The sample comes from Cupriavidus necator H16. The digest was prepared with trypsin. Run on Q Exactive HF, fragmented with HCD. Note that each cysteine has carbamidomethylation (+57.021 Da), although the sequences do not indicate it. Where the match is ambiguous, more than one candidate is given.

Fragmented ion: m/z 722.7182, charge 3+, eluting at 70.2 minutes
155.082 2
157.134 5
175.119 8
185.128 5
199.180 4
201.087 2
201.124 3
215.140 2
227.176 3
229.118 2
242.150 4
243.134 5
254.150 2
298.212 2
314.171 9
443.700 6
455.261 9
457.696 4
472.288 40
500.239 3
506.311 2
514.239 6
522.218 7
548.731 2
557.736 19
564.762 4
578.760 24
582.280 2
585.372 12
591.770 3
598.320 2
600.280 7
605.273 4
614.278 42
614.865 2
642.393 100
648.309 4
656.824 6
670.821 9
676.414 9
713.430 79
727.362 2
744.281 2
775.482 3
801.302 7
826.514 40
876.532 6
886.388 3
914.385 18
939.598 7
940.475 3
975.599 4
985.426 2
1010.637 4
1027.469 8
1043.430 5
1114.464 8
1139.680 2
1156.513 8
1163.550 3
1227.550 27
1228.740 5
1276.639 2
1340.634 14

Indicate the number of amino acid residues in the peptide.
Number of residues: 20.

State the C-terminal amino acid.
Arginine (R).

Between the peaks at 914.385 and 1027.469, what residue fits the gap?
The separation is 113.084, consistent with leucine or isoleucine (L/I) at residue mass 113.084.

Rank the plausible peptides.
1. IDM[+15.9949]CHAGILEALLAGLPSIR	0.99

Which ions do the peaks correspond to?
AL-CO internal 157.134
y1 175.119
AL internal 185.128
IL-CO internal 199.180
EA internal 201.087
a2 201.124
LE-CO internal 215.140
IL internal 227.176
b2 229.118
AGI internal 242.150
LE internal 243.134
ALL internal 298.212
LEA internal 314.171
y4-NH3 455.261
b8^2 457.696
y4 472.288
b9^2 514.239
b10^2 578.760
y5 585.372
b11-H2O^2 605.273
b11^2 614.278
y6 642.393
b12^2 670.821
y7 713.430
b13^2 727.362
b6 744.281
b7 801.302
y8 826.514
a8 886.388
b8 914.385
y9 939.598
y10 1010.637
b9 1027.469
y11 1139.680
b10 1156.513
b11-CH4SO 1163.550
b11 1227.550
b12-CH4SO 1276.639
b12 1340.634

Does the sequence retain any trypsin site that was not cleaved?
The peptide contains none.